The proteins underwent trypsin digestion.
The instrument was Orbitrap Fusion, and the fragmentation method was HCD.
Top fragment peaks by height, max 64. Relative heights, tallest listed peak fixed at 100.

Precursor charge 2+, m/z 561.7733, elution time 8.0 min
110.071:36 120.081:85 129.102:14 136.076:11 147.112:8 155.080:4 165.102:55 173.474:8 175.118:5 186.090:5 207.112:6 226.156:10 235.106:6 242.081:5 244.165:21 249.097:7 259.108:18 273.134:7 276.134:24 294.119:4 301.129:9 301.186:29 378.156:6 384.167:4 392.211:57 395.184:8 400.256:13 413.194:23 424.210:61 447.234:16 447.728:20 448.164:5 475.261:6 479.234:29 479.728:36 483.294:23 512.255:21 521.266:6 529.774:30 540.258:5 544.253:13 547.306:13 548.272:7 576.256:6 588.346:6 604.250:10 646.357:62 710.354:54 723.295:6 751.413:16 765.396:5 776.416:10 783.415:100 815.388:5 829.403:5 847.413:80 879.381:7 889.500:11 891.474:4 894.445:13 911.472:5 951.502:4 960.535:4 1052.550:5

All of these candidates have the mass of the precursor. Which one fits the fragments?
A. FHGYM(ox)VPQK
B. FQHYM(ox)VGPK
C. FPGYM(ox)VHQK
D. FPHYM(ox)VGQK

Final answer: B, FQHYM(ox)VGPK.

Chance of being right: 99%
Matched peaks: 110.071 [immonium H], 120.081 [immonium F], 129.102 [y1-H2O], 136.076 [immonium Y], 147.112 [y1], 155.080 [GP internal], 226.156 [y2-H2O], 244.165 [y2], 259.108 [b2-NH3], 273.134 [HY-CO internal], 276.134 [b2], 301.129 [HY internal], 301.186 [y3], 392.211 [y7-CH4SO^2], 395.184 [b3-H2O], 400.256 [y4], 413.194 [b3], 424.210 [y7^2], 448.164 [HYM(ox) internal], 479.728 [y8-NH3^2], 483.294 [y5-CH4SO], 529.774 [prec-CH4SO^2], 576.256 [b4], 646.357 [y6-CH4SO], 710.354 [y6], 723.295 [b5], 783.415 [y7-CH4SO], 815.388 [b7-CH4SO], 847.413 [y7], 879.381 [b7], 911.472 [y8-CH4SO]